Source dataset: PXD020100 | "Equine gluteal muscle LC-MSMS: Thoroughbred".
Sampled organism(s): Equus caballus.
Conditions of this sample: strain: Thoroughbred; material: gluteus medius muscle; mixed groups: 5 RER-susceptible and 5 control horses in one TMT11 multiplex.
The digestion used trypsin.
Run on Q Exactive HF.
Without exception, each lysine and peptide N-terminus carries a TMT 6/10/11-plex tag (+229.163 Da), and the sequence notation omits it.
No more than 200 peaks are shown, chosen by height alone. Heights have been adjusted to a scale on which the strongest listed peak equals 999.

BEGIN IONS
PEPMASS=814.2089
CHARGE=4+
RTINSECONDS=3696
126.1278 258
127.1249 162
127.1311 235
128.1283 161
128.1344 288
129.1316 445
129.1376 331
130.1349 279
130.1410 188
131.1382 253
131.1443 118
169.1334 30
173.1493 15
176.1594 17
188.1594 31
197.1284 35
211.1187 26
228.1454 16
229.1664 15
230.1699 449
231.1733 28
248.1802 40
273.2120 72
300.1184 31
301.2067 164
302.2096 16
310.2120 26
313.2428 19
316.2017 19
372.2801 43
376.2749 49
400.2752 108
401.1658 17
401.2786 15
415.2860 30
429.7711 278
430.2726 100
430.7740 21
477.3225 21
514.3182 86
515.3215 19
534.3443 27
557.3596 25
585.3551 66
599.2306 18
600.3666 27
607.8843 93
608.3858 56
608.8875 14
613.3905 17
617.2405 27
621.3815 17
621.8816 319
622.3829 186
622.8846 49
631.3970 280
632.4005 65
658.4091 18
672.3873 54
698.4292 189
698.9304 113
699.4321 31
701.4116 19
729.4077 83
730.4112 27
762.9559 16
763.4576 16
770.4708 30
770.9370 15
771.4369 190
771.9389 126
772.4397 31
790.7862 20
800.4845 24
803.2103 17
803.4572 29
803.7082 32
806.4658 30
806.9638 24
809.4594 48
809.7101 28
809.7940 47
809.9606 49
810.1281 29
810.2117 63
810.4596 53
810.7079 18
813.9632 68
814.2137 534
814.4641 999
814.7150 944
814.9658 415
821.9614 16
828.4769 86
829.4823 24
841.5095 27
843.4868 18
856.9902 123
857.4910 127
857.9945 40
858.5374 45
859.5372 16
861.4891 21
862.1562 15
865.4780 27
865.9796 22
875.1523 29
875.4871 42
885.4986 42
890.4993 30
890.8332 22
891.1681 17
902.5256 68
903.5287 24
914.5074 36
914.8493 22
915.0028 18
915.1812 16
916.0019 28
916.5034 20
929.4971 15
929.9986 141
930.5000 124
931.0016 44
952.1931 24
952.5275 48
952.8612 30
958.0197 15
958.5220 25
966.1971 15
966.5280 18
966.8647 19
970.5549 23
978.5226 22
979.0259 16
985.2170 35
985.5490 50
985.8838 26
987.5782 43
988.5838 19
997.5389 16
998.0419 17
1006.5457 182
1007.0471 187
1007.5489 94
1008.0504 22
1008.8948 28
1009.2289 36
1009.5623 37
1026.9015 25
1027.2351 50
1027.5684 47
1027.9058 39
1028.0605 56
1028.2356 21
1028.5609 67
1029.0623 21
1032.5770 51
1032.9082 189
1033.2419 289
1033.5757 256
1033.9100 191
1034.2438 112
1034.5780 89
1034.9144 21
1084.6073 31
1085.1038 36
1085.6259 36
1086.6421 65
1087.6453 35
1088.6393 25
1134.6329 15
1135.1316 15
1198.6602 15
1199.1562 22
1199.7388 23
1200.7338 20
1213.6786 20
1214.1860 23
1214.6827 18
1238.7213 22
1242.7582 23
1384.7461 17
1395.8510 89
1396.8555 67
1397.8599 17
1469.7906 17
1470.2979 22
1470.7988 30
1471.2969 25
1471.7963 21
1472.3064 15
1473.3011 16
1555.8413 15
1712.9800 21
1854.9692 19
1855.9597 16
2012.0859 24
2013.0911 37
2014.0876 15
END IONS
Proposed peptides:
1. AVNASGVGKPSDTSEPVLVEARPGTK - 0.99
PTMs: only the fixed ones
Calculated mass: 3252.8286 Da
Precursor mass error: -6.8 ppm
Backbone bonds with an ion: 24 of 25
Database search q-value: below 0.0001
Organism: Equus caballus
Neutral mass: 3252.806 Da
Residues whose order the peaks leave open: A21-R22
Peak labels: 376.2749 y1, 477.3225 y2, 534.3443 y3, 631.3970 y4, 316.2017 y4^2, 858.5374 y6, 429.7711 y6^2, 987.5782 y7, 1086.6421 y8, 1199.7388 y9, 600.3666 y9^2, 1395.8510 y11, 698.4292 y11^2, 762.9559 y12^2, 806.4658 y13^2, 1712.9800 y14, 856.9902 y14^2, 914.5074 y15^2, 958.0197 y16^2, 2012.0859 y17, 1006.5457 y17^2, 1213.6786 y19^2, 809.4594 y19^3, 861.4891 y21^3, 890.4993 y22^3, 952.1931 y24^3, 985.2170 y25^3, 301.2067 b1, 400.2752 b2, 514.3182 b3, 585.3551 b4, 672.3873 b5, 729.4077 b6, 828.4769 b7, 885.4986 b8, 1242.7582 b9, 621.8816 b9^2, 771.4369 b12^2, 821.9614 b13^2, 865.4780 b14^2, 929.9986 b15^2, 978.5226 b16^2, 1084.6073 b18^2, 1198.6602 b20^2, 875.1523 b22^3, 613.3905 y4-18, 770.4708 y5-17, 841.5095 y6-17, 970.5549 y7-17, 997.5389 y17-18^2, 273.2120 a1, 372.2801 a2, 557.3596 a4, 701.4116 a6, 800.4845 a7, 809.7101 prec-18^4, 814.2137 prec^4, 169.1334 internal-PV-28, 197.1284 internal-PV, 228.1454 internal-AR, 300.1184 internal-PSD, 310.2120 internal-PVL, 401.1658 internal-PSDT, 415.2860 internal-GK, 617.2405 internal-PSDTSE, 230.1699 whole tag, 126.1278 reporter ion, 127.1249 reporter ion, 127.1311 reporter ion, 128.1283 reporter ion, 128.1344 reporter ion, 129.1316 reporter ion, 129.1376 reporter ion, 130.1349 reporter ion, 130.1410 reporter ion, 131.1382 reporter ion, 131.1443 reporter ion, 231.1733 whole tag iso1, 302.2096 b1 iso1, 401.2786 b2 iso1, 430.2726 y6^2 iso1, 430.7740 y6^2 iso2, 515.3215 b3 iso1, 622.3829 b9^2 iso1, 622.8846 b9^2 iso2, 632.4005 y4 iso1, 698.9304 y11^2 iso1, 699.4321 y11^2 iso2, 730.4112 b6 iso1, 763.4576 y12^2 iso1, 771.9389 b12^2 iso1, 772.4397 b12^2 iso2, 806.9638 y13^2 iso1, 809.7940 y19^3 iso1, 809.9606 prec-18^4 iso1, 810.1281 y19^3 iso2, 810.2117 prec-18^4 iso2, 810.4596 prec-18^4 iso3, 814.4641 prec^4 iso1, 814.7150 prec^4 iso2, 814.9658 prec^4 iso3, 829.4823 b7 iso1, 857.4910 y14^2 iso1, 857.9945 y14^2 iso2, 859.5372 y6 iso1, 865.9796 b14^2 iso1, 875.4871 b22^3 iso1, 890.8332 y22^3 iso1, 891.1681 y22^3 iso2, 915.0028 y15^2 iso1, 930.5000 b15^2 iso1, 931.0016 b15^2 iso2, 952.5275 y24^3 iso1, 952.8612 y24^3 iso2, 958.5220 y16^2 iso1, 979.0259 b16^2 iso1, 985.5490 y25^3 iso1, 985.8838 y25^3 iso2, 988.5838 y7 iso1, 998.0419 y17-18^2 iso1, 1007.0471 y17^2 iso1, 1007.5489 y17^2 iso2, 1008.0504 y17^2 iso3, 1085.1038 b18^2 iso1, 1087.6453 y8 iso1, 1088.6393 y8 iso2, 1199.1562 b20^2 iso1, 1200.7338 y9 iso1, 1214.1860 y19^2 iso1, 1214.6827 y19^2 iso2, 1396.8555 y11 iso1, 1397.8599 y11 iso2, 2013.0911 y17 iso1, 2014.0876 y17 iso2